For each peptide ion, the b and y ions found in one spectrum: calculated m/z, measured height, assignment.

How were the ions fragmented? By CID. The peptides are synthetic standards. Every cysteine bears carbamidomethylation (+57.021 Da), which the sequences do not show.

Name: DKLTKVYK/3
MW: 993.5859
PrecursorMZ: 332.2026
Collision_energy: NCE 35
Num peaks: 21
147.113 13 y1
179.110 1 b3²⁺
205.126 17 y3²⁺
229.634 2 b4²⁺
244.129 6 b2
269.173 6 y4²⁺
293.682 100 b5²⁺
310.176 43 y2
319.697 12 y5²⁺
343.216 7 b6²⁺
357.213 6 b3
376.239 50 y6²⁺
409.245 32 y3
424.747 18 b7²⁺
440.287 18 y7²⁺
458.261 43 b4
537.340 5 y4
586.356 7 b5
638.387 3 y5
685.424 1 b6
751.471 1 y6

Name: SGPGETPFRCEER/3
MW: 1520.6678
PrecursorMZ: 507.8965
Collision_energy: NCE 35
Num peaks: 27
145.061 1 b2
175.119 3 y1
217.106 1 y3²⁺
242.114 3 b3
297.121 1 y4²⁺
299.135 4 b4
304.162 8 y2
375.172 2 y5²⁺
428.178 7 b5
448.706 1 y6²⁺
465.227 4 b9²⁺
497.232 17 y7²⁺
529.225 2 b6
545.243 1 b10²⁺
547.756 30 y8²⁺
593.235 1 y4
609.764 6 b11²⁺
612.277 27 y9²⁺
626.278 1 b7
640.788 65 y10²⁺
674.285 1 b12²⁺
689.314 100 y11²⁺
717.825 4 y12²⁺
749.336 1 y5
773.346 1 b8
929.448 1 b9
1094.505 1 y8

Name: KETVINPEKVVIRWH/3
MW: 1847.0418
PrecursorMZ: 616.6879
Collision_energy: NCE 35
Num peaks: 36
180.100 1 b3²⁺
258.145 4 b2
286.176 1 b5²⁺
306.174 1 y4²⁺
342.156 5 y2
343.198 8 b6²⁺
359.193 2 b3
405.243 4 y6²⁺
456.245 4 b8²⁺
458.261 6 b4
469.290 13 y7²⁺
498.257 6 y3
520.293 6 b9²⁺
569.827 19 b10²⁺
571.345 45 b5
582.338 13 y9²⁺
611.341 16 y4
639.359 5 y10²⁺
675.903 2 b12²⁺
685.388 10 b6
695.901 11 y11²⁺
710.410 28 y5
745.436 9 y12²⁺
753.954 3 b13²⁺
782.441 3 b7
795.959 52 y13²⁺
809.478 30 y6
846.993 18 b14²⁺
860.481 100 y14²⁺
911.483 12 b8
937.573 6 y7
1039.578 4 b9
1066.616 1 y8
1138.647 1 b10
1163.668 1 y9
1277.711 1 y10

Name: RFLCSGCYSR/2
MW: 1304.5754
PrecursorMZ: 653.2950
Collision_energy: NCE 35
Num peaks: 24
262.151 6 y2
304.177 9 b2
361.176 4 b6²⁺
365.153 3 y6²⁺
417.261 17 b3
425.214 13 y3
441.191 2 b7²⁺
445.168 6 y7²⁺
501.710 4 y8²⁺
522.723 14 b8²⁺
566.239 12 b9²⁺
575.244 6 y9²⁺
577.292 25 b4
585.245 5 y4
642.266 18 y5
664.324 12 b5
721.345 13 b6
729.298 31 y6
881.376 54 b7
889.329 31 y7
1002.413 46 y8
1044.439 43 b8
1131.471 50 b9
1149.482 100 y9

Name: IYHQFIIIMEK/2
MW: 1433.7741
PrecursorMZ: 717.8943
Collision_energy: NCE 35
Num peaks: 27
276.155 3 y2
277.155 3 b2
317.186 1 y5²⁺
345.174 1 b5²⁺
407.196 7 y3
414.214 13 b3
447.262 1 y7²⁺
458.258 2 b7²⁺
511.291 1 y8²⁺
514.800 1 b8²⁺
520.280 8 y4
542.272 7 b4
579.821 100 y9²⁺
580.320 100 b9²⁺
633.364 7 y5
661.352 19 y10²⁺
689.341 35 b5
746.448 8 y6
802.425 7 b6
893.516 23 y7
915.509 10 b7
1021.575 25 y8
1028.593 8 b8
1158.634 10 y9
1159.633 8 b9
1288.676 4 b10
1321.697 1 y10

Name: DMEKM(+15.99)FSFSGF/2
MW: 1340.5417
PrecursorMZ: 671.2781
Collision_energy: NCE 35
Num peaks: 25
223.108 6 y2
247.075 5 b2
310.140 9 y3
326.127 2 b5²⁺
376.117 7 b3
443.178 4 b7²⁺
457.208 16 y4
504.212 4 b4
516.712 6 b8²⁺
544.240 14 y5
548.244 10 y9²⁺
560.228 17 b9²⁺
588.739 100 b10²⁺
613.765 22 y10²⁺
651.248 13 b5
691.309 8 y6
798.316 30 b6
838.344 6 y7
885.348 23 b7
966.439 14 y8
1032.417 32 b8
1095.482 7 y9
1119.448 16 b9
1176.470 12 b10
1226.522 1 y10

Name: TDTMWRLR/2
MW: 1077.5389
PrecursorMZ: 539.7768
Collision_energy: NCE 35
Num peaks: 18
175.119 3 y1
217.082 1 b2
288.203 2 y2
315.695 1 y4²⁺
318.130 2 b3
381.216 1 y5²⁺
396.179 1 b6²⁺
431.739 100 y6²⁺
444.304 1 y3
449.170 1 b4
489.253 1 y7²⁺
630.383 2 y4
635.249 1 b5
761.424 1 y5
791.350 2 b6
862.472 1 y6
904.435 4 b7
977.499 1 y7

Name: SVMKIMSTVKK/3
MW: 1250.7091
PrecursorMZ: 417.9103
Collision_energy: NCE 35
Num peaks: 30
138.108 1 y2²⁺
147.113 2 y1
187.108 9 b2
238.166 1 y4²⁺
275.208 1 y2
280.167 1 b5²⁺
281.682 2 y5²⁺
318.148 1 b3
345.688 1 b6²⁺
347.202 2 y6²⁺
374.276 4 y3
389.204 3 b7²⁺
403.744 2 y7²⁺
439.727 1 b8²⁺
446.243 1 b4
467.791 5 y8²⁺
475.324 3 y4
489.262 1 b9²⁺
533.312 100 y9²⁺
553.309 2 b10²⁺
559.327 3 b5
562.356 10 y5
582.846 3 y10²⁺
690.368 1 b6
693.396 2 y6
777.400 1 b7
806.480 4 y7
878.447 1 b8
934.575 1 y8
977.516 1 b9

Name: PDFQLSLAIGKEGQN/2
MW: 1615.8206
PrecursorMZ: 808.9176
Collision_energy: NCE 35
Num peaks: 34
261.119 1 y2
318.141 1 y3
360.155 5 b3
373.196 1 y7²⁺
447.183 4 y4
465.256 3 y9²⁺
488.214 19 b4
565.314 1 y11²⁺
575.278 15 y5
601.298 23 b5
629.344 1 y12²⁺
632.300 100 y6
650.351 4 b12²⁺
678.862 2 b13²⁺
688.330 10 b6
702.878 4 y13²⁺
742.891 21 b14²⁺
745.384 50 y7
760.391 1 y14²⁺
801.414 2 b7
816.421 25 y8
872.451 34 b8
929.505 22 y9
985.535 39 b9
1016.537 46 y10
1042.557 8 b10
1129.621 14 y11
1170.652 8 b11
1257.680 3 y12
1299.694 11 b12
1356.716 4 b13
1404.748 2 y13
1484.774 1 b14
1519.775 1 y14

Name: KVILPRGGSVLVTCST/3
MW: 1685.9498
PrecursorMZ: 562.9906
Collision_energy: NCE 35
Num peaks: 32
171.131 1 b3²⁺
207.098 1 y2
228.171 1 b2
276.199 1 b5²⁺
341.255 1 b3
354.250 1 b6²⁺
367.128 1 y3
411.271 1 b8²⁺
454.339 1 b4
468.176 5 y4
504.322 2 b10²⁺
551.392 100 b5
567.244 1 y5
610.398 11 b12²⁺
617.316 1 y12²⁺
660.922 4 b13²⁺
673.858 1 y13²⁺
680.328 1 y6
707.493 1 b6
730.401 1 y14²⁺
740.937 13 b14²⁺
779.397 1 y7
779.935 1 y15²⁺
784.453 13 b15²⁺
821.536 1 b8
866.429 1 y8
908.568 1 b9
923.450 1 y9
980.472 1 y10
1007.636 1 b10
1219.788 1 b12
1233.626 1 y12

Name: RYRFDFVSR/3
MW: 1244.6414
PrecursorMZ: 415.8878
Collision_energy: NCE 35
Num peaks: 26
175.119 9 y1
181.113 1 y3²⁺
238.640 7 b3²⁺
254.648 1 y4²⁺
262.151 10 y2
312.161 3 y5²⁺
312.174 3 b4²⁺
320.172 5 b2
361.219 28 y3
369.688 100 b5²⁺
385.695 2 y6²⁺
443.222 4 b6²⁺
463.746 1 y7²⁺
476.273 1 b3
492.756 7 b7²⁺
508.288 62 y4
536.272 13 b8²⁺
545.277 14 y8²⁺
623.315 3 y5
623.341 3 b4
738.368 1 b5
770.383 2 y6
885.437 1 b6
926.484 1 y7
984.505 1 b7
1089.548 1 y8